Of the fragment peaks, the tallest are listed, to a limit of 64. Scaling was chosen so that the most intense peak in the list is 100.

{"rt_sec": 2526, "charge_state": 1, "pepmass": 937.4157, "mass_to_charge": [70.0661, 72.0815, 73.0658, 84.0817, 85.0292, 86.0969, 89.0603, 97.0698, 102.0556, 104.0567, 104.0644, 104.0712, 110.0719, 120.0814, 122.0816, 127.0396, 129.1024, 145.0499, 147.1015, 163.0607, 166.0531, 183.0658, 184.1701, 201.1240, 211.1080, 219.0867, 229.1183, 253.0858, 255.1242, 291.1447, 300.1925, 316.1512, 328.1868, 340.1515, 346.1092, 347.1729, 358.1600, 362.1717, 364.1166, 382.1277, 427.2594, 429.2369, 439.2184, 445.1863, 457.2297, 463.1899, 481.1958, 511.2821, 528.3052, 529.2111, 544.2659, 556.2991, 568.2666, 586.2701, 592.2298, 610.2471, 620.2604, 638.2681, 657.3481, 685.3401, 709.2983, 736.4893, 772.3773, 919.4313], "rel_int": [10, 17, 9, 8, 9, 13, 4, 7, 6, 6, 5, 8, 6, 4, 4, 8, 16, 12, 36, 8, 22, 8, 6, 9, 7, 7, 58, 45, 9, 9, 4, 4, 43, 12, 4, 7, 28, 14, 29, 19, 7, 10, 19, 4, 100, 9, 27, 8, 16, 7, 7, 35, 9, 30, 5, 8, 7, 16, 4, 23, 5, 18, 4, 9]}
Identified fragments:
mz,ion
166.0531,y1
253.0858,y2
382.1277,y3
481.1958,y4
229.1183,b2
328.1868,b3
457.2297,b4
556.2991,b5
685.3401,b6
772.3773,b7
364.1166,y3-H2O
463.1899,y4-H2O
592.2298,y5-H2O
439.2184,b4-H2O
201.1240,a2
300.1925,a3
429.2369,a4
528.3052,a5
657.3481,a6
316.1512,VES internal
340.1515,EVE-H2O internal
358.1600,EVE internal
72.0815,imm. V
102.0556,imm. E
Sequence: VEVEVESM[Oxidation]
Probability correct: 0.99
Formula: C38H64N8O17S | Precursor error: -2.8 ppm | Backbone bonds with an ion: 6 of 7 | From protein: Staphylococcal nuclease domain-containing protein 1 (SND1, Q7KZF4) | Residues: 594-601 | Species: Homo sapiens

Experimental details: Sample source (organism): Homo sapiens. Sample details: strain: HMy2.C1R transfected with HLA-B*40:02; material: B lymphoblastoid cells; extract: HLA class I-bound peptides (W6/32 immunoaffinity, acid elution). Data were acquired on peptides that had not been treated with a protease. Acquisition details: instrument Q Exactive, fragmentation HCD.